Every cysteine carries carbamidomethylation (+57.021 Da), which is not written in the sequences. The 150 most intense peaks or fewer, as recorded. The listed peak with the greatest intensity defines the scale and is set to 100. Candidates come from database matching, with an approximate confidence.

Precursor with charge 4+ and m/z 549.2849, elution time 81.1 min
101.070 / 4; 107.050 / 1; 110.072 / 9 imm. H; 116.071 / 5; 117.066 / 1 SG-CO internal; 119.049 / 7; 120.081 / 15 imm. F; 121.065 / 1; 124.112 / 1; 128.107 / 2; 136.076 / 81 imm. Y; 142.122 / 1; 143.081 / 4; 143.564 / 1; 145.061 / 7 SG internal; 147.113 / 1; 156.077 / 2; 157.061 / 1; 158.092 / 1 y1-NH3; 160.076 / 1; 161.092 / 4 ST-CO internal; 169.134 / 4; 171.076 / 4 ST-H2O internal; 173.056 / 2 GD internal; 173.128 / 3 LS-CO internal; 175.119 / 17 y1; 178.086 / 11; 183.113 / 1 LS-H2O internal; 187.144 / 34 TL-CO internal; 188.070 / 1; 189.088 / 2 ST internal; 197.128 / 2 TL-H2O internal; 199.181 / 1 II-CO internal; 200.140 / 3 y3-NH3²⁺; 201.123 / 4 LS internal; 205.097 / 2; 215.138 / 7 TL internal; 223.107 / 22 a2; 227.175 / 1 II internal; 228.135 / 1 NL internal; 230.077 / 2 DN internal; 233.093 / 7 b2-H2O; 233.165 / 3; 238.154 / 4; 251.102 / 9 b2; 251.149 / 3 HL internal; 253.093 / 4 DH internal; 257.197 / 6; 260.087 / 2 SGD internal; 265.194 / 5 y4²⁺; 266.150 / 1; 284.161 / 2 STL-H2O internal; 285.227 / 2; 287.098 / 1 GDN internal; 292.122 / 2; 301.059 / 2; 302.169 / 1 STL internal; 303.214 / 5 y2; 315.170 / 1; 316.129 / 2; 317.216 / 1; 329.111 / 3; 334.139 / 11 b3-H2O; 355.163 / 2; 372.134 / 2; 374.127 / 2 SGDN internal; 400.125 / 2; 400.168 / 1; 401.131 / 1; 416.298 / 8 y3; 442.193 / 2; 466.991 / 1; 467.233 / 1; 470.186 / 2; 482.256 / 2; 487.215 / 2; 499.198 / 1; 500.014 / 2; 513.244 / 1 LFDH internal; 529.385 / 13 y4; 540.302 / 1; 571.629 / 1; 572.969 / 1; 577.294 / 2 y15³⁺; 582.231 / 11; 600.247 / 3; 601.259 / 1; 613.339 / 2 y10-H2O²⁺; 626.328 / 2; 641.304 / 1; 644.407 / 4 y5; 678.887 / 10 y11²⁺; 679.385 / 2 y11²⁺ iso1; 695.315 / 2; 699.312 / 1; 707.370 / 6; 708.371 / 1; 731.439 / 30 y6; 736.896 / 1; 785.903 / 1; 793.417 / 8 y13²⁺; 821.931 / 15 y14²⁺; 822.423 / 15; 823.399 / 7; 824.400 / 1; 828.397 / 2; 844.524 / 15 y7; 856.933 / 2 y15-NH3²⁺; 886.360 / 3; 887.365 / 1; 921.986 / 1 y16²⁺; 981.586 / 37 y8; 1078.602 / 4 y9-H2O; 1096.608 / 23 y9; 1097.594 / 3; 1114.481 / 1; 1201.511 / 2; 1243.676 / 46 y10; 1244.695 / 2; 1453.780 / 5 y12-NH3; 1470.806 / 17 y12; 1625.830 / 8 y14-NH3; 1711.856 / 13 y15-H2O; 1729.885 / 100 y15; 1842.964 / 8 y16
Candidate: YSTLSGDNLFDHLSDIIKR (prob. 0.99)
PTMs: none | Formula: C97H152N26O32 | Theoretical neutral mass: 2193.1066 Da | Matched intensity: 80% | Taxon: Drosophila melanogaster | Observed mass: 2193.110 Da | Stretches of unproven order: Y1-S2

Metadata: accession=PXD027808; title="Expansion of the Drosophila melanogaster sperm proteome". The biological source of the sample is Drosophila melanogaster. The sample: strain: w1118; material: sperm from seminal vesicles; time: 7 days old; medium: cornmeal medium. Digested with trypsin. The data come from Q Exactive.